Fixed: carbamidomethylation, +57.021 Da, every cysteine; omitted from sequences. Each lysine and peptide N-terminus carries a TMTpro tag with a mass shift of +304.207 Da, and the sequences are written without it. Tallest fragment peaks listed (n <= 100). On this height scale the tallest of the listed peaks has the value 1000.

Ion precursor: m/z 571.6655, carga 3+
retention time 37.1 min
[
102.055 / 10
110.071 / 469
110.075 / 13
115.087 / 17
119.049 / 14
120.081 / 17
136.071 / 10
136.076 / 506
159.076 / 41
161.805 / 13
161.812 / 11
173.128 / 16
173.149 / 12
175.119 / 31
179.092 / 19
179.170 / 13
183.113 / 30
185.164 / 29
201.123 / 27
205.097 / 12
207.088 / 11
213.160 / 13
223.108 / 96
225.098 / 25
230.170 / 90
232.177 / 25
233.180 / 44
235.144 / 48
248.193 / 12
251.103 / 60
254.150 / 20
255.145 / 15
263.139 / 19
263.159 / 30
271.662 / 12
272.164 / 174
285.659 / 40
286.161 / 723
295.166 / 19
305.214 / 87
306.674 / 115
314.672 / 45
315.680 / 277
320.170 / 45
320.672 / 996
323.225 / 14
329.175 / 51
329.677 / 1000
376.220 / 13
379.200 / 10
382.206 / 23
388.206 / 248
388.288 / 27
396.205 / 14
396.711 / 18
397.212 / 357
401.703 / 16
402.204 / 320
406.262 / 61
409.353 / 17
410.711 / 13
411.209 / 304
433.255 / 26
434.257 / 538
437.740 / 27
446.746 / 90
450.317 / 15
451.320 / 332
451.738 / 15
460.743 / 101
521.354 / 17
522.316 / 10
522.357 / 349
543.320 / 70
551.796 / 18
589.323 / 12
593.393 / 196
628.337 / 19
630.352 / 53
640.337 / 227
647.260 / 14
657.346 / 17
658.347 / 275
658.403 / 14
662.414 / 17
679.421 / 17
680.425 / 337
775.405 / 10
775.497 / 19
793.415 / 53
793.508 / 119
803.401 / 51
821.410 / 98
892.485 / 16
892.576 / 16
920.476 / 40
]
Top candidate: EHSYVLSAAK
Match confidence: 99%
Modified residues: only the fixed ones
Formula: C65[13C]14H127N15[15N]4O22
Cleavages seen: 9 of 9
From protein: Zinc finger protein 185 (ZNF185, O15231)
Location: 192-201
Observed mass: 1711.975 Da
Residues whose order the peaks leave open: none
Matched peaks: 451.320: y1; 522.357: y2; 593.393: y3; 680.425: y4; 793.508: y5; 892.576: y6; 434.257: b1; 286.161: b2 2+; 658.347: b3; 329.677: b3 2+; 821.410: b4; 411.209: b4 2+; 920.476: b5; 460.743: b5 2+; 662.414: y4-H2O; 775.497: y5-H2O; 640.337: b3-H2O; 320.672: b3-H2O 2+; 803.401: b4-H2O; 402.204: b4-H2O 2+; 451.738: b5-H2O 2+; 551.796: b7-H2O 2+; 406.262: a1; 543.320: a2; 630.352: a3; 793.415: a4; 892.485: a5; 159.076: internal-SA; 173.128: internal-LS-CO; 183.113: internal-LS-H2O; 185.164: internal-VL-CO; 201.123: internal-LS; 207.088: internal-HS-H2O; 213.160: internal-VL; 223.108: internal-SY-CO; 225.098: internal-HS; 235.144: internal-YV-CO; 251.103: internal-SY; 263.139: internal-YV; 376.220: internal-YVL; 102.055: immonium E; 110.071: immonium H; 136.076: immonium Y; 305.214: whole tag

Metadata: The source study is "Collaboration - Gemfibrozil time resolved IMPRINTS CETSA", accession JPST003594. Organism of origin: Homo sapiens. Experimental condition: strain: PC3; fraction: 12. Proteolysis: trypsin. Instrument: Q Exactive; fragmentation: HCD.